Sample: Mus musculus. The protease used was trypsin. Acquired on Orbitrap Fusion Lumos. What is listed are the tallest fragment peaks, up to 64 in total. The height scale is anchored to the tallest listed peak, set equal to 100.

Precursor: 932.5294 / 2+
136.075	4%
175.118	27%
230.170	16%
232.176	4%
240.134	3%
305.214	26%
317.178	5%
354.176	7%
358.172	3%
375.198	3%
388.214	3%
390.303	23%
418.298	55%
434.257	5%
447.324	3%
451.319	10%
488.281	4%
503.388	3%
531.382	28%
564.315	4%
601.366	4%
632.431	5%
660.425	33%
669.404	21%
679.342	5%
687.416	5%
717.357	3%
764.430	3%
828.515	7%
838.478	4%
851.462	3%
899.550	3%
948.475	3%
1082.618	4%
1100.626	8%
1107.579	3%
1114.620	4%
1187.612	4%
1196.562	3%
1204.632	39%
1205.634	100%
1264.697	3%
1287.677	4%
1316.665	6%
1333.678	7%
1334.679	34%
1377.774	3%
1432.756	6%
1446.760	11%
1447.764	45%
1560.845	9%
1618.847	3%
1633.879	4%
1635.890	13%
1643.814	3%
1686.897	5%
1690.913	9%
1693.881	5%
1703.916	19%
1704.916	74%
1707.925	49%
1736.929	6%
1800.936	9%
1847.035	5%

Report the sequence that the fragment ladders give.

Precursor: m/z 932.5294; charge: 2+; neutral mass: 1863.044 Da.

y ladder, starting at 19.018 for water plus a proton, read from the C-terminus:
y1 175.118: +156.100 = R
y3 375.198: +200.080 = a gap (could be A + E, or C + P, in either order)
y4 488.281: +113.083 = L/I
y5 601.366: +113.085 = L/I
y6 764.430: +163.064 = Y
y7 851.462: +87.032 = S
y? 1107.579: +256.117 = maybe Q + Q
y? 1204.632: +97.053 = P
y? 1333.678: +129.046 = E
y? 1446.760: +113.082 = L/I
Delta mass, final y ion to intact peptide (MH+): 417.29 = L/I with the terminal +304.21

The b-ion series, read from the N-terminus, with a start of 1.007 (one proton):
b1 418.298: +417.291 = L/I with the terminal +304.21
b2 531.382: +113.084 = L/I
b3 660.425: +129.043 = E
b5 828.515: +168.090 = a gap (could be A + P, in either order)
b6 899.550: +71.035 = A
b8 1100.626: +201.076 = a gap (could be N + S, in either order)

Joining the ladders at b 828.515 and y 1107.579: 71.04 = A
Joining the ladders at b 899.550 and y 851.462: 114.05 = N

What the steps support is (+304.21)-LLEPAANSYLL<200.080>R; they leave the rest open. L stands for leucine or isoleucine, which have the same mass.

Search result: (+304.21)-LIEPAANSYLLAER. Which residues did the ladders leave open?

Gap 200.080 -> AE (200.080)
Its calculated mass is 1863.043 Da, and the precursor gives 1863.044.

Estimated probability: 0.99
Annotated peaks: 175.118 -> y1; 375.198 -> y3; 488.281 -> y4; 601.366 -> y5; 764.430 -> y6; 851.462 -> y7; 1107.579 -> y10; 1204.632 -> y11; 1333.678 -> y12; 1446.760 -> y13; 418.298 -> b1; 531.382 -> b2; 660.425 -> b3; 828.515 -> b5; 899.550 -> b6; 1100.626 -> b8; 358.172 -> y3-NH3; 948.475 -> y8-NH3; 1187.612 -> y11-NH3; 1082.618 -> b8-H2O; 390.303 -> a1; 503.388 -> a2; 632.431 -> a3; 240.134 -> int(PAA); 354.176 -> int(PAAN); 136.075 -> immonium Y; 305.214 -> cleaved tag